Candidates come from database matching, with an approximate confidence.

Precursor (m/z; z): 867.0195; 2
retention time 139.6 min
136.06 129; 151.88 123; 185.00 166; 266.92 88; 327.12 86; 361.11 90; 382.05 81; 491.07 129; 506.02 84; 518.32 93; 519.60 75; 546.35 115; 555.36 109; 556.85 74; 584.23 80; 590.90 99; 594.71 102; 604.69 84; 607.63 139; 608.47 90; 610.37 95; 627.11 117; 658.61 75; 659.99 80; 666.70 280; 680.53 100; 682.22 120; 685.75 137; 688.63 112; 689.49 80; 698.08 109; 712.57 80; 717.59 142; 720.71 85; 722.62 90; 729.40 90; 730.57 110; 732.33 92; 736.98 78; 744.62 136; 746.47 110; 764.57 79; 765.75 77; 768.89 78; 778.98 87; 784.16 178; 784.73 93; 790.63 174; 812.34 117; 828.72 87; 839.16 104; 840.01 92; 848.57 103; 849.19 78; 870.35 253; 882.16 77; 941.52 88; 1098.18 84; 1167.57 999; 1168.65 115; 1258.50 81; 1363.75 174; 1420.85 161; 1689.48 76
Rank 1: ALQGPVPSLPVSLVLSR
How sure: 0.90
Also possible: none found
Formula: C79H137N21O22
Cleavages seen: 5 of 16
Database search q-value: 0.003
Taxon: Cupriavidus necator
Neutral mass: 1732.024 Da
Labelled peaks:
136.06 129 [none]; 151.88 123 [none]; 185.00 166 [b2]; 266.92 88 [none]; 327.12 86 [none]; 361.11 90 [none]; 382.05 81 [none]; 491.07 129 [none]; 506.02 84 [none]; 518.32 93 [none]; 519.60 75 [none]; 546.35 115 [none]; 555.36 109 [none]; 556.85 74 [none]; 584.23 80 [y11²⁺]; 590.90 99 [none]; 594.71 102 [none]; 604.69 84 [none]; 607.63 139 [none]; 608.47 90 [none]; 610.37 95 [none]; 627.11 117 [none]; 658.61 75 [none]; 659.99 80 [none]; 666.70 280 [none]; 680.53 100 [none]; 682.22 120 [y13²⁺]; 685.75 137 [none]; 688.63 112 [none]; 689.49 80 [none]; 698.08 109 [none]; 712.57 80 [none]; 717.59 142 [none]; 720.71 85 [none]; 722.62 90 [none]; 729.40 90 [none]; 730.57 110 [none]; 732.33 92 [b8-H2O]; 736.98 78 [none]; 744.62 136 [none]; 746.47 110 [none]; 764.57 79 [none]; 765.75 77 [none]; 768.89 78 [none]; 778.98 87 [none]; 784.16 178 [none]; 784.73 93 [none]; 790.63 174 [none]; 812.34 117 [none]; 828.72 87 [none]; 839.16 104 [none]; 840.01 92 [none]; 848.57 103 [none]; 849.19 78 [none]; 870.35 253 [y8]; 882.16 77 [none]; 941.52 88 [none]; 1098.18 84 [none]; 1167.57 999 [y11]; 1168.65 115 [y11+i]; 1258.50 81 [none]; 1363.75 174 [y13]; 1420.85 161 [y14]; 1689.48 76 [none]

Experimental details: Sampled organism(s): Cupriavidus necator H16. The digestion used trypsin. Instrument used: Orbitrap Fusion Lumos. MS2 resolution: low (0.5 m/z tolerance).